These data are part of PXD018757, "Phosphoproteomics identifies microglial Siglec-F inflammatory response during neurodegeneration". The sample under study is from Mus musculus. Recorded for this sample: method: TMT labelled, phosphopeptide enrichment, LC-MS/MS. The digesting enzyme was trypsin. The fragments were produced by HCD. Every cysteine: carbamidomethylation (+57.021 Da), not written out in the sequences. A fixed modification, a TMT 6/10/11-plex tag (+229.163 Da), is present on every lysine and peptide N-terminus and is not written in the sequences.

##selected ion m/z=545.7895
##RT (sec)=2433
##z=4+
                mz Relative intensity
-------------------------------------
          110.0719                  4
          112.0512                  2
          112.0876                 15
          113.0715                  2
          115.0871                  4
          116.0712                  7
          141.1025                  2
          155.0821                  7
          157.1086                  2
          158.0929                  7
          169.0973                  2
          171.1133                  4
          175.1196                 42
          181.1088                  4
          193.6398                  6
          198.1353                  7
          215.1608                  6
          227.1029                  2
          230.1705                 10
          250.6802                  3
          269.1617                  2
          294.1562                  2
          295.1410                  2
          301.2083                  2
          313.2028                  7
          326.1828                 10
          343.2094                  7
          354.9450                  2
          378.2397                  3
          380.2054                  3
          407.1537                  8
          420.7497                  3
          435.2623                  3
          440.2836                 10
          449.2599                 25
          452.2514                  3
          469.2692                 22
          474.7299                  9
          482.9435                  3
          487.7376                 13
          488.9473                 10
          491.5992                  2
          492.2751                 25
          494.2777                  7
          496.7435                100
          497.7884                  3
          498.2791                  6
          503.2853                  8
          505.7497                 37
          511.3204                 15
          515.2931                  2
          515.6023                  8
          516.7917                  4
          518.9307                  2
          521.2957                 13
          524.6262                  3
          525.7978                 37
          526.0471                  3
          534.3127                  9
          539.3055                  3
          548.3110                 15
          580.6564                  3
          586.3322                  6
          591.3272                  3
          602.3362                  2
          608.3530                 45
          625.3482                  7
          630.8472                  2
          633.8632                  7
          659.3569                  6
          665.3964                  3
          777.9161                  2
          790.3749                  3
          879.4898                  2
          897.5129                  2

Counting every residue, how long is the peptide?
20 amino acid residues.

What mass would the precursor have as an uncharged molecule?
2179.129 Da, which is the difference m/z − 1.00728 multiplied by 4.

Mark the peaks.
175.1196 → y1
343.2094 → y3
608.3530 → y6
193.6398 → b1++
313.2028 → b4++
420.7497 → b7++
897.5129 → b8
449.2599 → b8++
497.7884 → b9++
548.3110 → b10++
625.3482 → b12++
469.2692 → b13+++
157.1086 → y1-H2O
158.0929 → y1-NH3
326.1828 → y3-NH3
494.2777 → y5-NH3
591.3272 → y6-NH3
777.9161 → y17-H3PO4++
440.2836 → b2-NH3
511.3204 → b3-NH3
665.3964 → b5-NH3
539.3055 → b10-H2O++
521.2957 → p-H3PO4++++
112.0876 → imm(R-NH3)
230.1705 → intact tag

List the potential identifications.
RAAPGTGGPTPGRS(ph)PPAPAR - 90% or RAAPGTGGPT(ph)PGRSPPAPAR - 10%
Localization is not certain.